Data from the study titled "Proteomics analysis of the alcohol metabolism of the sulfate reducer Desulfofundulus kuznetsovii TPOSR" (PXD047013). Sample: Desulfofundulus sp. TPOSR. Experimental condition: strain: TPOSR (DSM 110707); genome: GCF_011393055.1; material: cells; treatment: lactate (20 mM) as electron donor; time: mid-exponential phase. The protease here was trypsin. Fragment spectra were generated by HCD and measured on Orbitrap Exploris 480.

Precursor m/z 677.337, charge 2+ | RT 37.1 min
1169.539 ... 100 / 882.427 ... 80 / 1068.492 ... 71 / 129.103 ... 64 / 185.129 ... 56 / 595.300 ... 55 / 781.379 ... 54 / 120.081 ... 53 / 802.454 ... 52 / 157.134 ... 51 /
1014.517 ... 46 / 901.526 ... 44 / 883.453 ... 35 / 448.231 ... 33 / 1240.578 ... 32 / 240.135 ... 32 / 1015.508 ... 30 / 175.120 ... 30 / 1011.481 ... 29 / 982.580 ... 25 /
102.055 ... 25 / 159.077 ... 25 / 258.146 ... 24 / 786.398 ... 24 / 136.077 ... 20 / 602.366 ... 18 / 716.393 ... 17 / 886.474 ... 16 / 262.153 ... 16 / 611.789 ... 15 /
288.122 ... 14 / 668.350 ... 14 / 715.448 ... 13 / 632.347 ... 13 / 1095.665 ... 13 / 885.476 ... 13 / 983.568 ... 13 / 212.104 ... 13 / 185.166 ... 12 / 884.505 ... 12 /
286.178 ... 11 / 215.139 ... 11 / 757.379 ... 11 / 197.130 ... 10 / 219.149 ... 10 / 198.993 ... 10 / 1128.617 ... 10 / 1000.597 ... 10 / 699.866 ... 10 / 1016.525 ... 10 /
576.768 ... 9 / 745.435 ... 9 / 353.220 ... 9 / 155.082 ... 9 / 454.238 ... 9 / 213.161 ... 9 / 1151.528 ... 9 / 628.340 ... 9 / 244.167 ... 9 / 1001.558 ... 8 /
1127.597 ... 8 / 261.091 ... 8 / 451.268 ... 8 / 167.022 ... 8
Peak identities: 175.120 -> y1 | 262.153 -> y2 | 448.231 -> y3 | 595.300 -> y4 | 781.379 -> y5 | 882.427 -> y6 | 1068.492 -> y8 | 1169.539 -> y9 | 1240.578 -> y10 | 185.129 -> b2 | 286.178 -> b3 | 1151.528 -> y9-18 | 611.789 -> y10-18^2 | 157.134 -> a2 | 159.077 -> int. TG | 288.122 -> int. TGE | 102.055 -> immonium E | 120.081 -> immonium F
Candidates:
#1 LATGETWFWSR, high, 99%
Formula: C64H88N16O17
Cleavages seen: 9 of 10
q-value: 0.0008
Source protein: Histidine biosynthesis bifunctional protein HisIE (hisI, A0A1M6IUC1)
Peptide ends: one end was not made by the enzyme
Order taken from the database: G4-E5